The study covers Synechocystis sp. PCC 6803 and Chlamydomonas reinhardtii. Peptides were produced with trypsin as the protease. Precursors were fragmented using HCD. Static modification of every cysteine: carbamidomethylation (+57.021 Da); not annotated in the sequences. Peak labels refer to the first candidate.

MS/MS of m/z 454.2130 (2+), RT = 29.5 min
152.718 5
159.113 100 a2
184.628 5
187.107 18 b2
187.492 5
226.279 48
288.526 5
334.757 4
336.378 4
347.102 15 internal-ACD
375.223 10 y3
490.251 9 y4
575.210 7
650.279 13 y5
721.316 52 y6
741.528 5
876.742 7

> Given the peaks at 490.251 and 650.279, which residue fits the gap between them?
Peak-to-peak difference 160.028; matches cysteine (C) with carbamidomethylation, residue mass 160.031.

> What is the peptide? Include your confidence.
SVACDLDK (0.99)

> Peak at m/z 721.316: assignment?
m/z 721.316 is identified as y6, representing the last 6 residues (ACDLDK), charge 1+.

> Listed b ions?
b2.

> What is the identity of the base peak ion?
The peak at m/z 159.113 is the ion a2, which here means the first 2 residues (SV), charge 1+, minus CO.